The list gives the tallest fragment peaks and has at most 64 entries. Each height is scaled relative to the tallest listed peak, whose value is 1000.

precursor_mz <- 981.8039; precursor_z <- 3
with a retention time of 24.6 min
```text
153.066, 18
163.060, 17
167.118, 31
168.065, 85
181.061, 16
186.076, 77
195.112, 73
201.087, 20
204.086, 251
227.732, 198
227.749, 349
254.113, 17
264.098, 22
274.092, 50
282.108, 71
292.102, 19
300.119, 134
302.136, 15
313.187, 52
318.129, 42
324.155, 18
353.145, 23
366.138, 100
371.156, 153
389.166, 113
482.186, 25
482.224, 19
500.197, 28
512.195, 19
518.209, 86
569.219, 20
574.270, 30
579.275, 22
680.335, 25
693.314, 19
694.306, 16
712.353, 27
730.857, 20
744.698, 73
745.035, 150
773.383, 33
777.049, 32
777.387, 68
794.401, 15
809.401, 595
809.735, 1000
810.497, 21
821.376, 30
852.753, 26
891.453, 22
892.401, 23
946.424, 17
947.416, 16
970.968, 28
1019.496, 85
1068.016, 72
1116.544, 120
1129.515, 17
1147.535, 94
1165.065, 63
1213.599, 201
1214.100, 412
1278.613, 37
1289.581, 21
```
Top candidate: (ac)-SSTAEPPPPPPPESAPSKPSAAGAGGSSSGNK
Probability correct: 90%
Alternatives: n/a
Chemical formula: C124H195N35O48
Precursor mass error: +0.2 ppm
Intensity explained: 45%
Cleavages seen: 15 of 31
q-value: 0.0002
Observed mass: 2942.390 Da
Stretches of unproven order: S1-T3, P11-E13, S14-K18, P19-S20, G23-A24, S27-K32
Explained peaks:
579.28	y6
693.31	y8
821.38	y10
892.40	y11
482.22	y12(2+)
1147.54	y14
574.27	y14(2+)
809.40	y19(2+)
970.97	y22(2+)
1019.50	y23(2+)
1068.02	y24(2+)
1116.54	y25(2+)
1165.07	y26(2+)
1213.60	y27(2+)
318.13	b3
389.17	b4
518.21	b5
946.42	y12-NH3
1129.52	y14-H2O
300.12	b3-H2O
371.16	b4-H2O
500.20	b5-H2O
694.31	b7-H2O
302.14	int. TAE
313.19	int. PSK
324.16	int. EPP
1214.10	y27(2+) isotope

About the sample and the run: Proteolysis: trypsin. The technique used to fragment the peptides was HCD.